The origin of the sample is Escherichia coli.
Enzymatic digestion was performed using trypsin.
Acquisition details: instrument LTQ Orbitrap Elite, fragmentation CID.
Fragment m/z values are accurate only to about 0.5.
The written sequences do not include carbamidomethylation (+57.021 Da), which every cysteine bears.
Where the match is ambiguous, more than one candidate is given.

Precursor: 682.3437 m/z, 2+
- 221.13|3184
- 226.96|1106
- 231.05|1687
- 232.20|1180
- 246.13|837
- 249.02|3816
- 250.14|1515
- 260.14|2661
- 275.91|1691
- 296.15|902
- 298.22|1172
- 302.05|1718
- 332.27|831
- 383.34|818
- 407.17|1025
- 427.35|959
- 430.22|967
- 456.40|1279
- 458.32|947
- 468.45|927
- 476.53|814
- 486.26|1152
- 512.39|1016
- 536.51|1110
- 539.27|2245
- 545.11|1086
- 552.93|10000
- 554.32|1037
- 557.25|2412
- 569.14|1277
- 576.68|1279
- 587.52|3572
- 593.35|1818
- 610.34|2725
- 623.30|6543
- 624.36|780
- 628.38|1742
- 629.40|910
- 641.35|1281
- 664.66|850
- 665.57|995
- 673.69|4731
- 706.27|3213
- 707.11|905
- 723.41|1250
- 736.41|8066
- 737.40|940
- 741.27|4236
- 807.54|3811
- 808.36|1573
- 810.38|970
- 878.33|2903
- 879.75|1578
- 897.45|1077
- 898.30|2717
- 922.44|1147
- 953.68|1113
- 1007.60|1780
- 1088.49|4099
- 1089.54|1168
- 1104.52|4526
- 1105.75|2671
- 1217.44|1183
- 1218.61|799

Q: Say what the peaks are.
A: 407.17 (y3 +FIK); 536.51 (y4 +E); 623.30 (y5 +S); 736.41 (y6 +L); 807.54 (y7 +A); 878.33 (y8 +A); 1007.60 (y9 +E); 552.93 (y10++ +P); 486.26 (b5); 557.25 (b6 +A); 628.38 (b7 +A); 741.27 (b8 +L); 1217.44 (b12); 539.27 (b6-H2O); 610.34 (b7-H2O); 723.41 (b8-H2O); 810.38 (b9-H2O); 458.32 (a5); 260.14 (b3 or y2); 1104.52 (y10 or b11); 673.69 (precursor-H2O++); 624.36 (y5 iso1); 629.40 (b7 iso1); 737.40 (y6 iso1); 808.36 (y7 iso1); 1218.61 (b12 iso1)

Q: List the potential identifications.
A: DGSPEAALSEFIK (very strong, 99%)

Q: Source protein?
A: Oxygen-dependent coproporphyrinogen-III oxidase (hemF, Q8XBI4), residues 282 to 294.

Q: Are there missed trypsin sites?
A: No.